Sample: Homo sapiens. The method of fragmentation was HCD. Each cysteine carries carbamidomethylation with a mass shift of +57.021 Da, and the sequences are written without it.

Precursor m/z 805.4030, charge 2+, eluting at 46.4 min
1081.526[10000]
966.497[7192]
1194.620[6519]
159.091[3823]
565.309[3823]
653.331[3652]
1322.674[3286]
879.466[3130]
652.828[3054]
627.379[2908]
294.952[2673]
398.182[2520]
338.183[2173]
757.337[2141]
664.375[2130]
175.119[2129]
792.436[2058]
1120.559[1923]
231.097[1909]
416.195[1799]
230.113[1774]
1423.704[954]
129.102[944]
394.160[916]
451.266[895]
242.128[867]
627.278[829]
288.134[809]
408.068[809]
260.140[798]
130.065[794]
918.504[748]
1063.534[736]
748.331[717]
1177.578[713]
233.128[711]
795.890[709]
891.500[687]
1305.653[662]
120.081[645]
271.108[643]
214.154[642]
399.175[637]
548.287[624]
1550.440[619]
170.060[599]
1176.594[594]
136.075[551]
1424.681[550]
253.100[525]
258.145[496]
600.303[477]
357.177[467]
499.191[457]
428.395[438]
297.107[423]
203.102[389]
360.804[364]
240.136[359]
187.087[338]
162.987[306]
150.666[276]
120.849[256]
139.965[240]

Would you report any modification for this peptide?
No.

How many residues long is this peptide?
Peptide length = 13 residues.

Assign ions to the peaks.
y1 +R = 175.119, y2 +Y = 338.183, y3 +L = 451.266, y4 +N = 565.309, y5 +V = 664.375, y6 +Q = 792.436, y7 +S = 879.466, y8 +S = 966.497, y9 +D = 1081.526, y10 +L = 1194.620, y11 +Q = 1322.674, y12 +T = 1423.704, b2 +WT = 288.134, b3 +Q = 416.195, y4-NH3 = 548.287, y10-H2O = 1176.594, y10-NH3 = 1177.578, y11-NH3 = 1305.653, y11-H2O++ = 652.828, y11-NH3++ = 653.331, b3-H2O = 398.182, b5-NH3 = 627.278, a2 = 260.140, TQ internal = 230.113, QLD internal = 357.177, immonium Y = 136.075, immonium W = 159.091

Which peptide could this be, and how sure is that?
  WTQLDSSQVNLYR [confident, 99%]

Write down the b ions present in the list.
b2 and b3.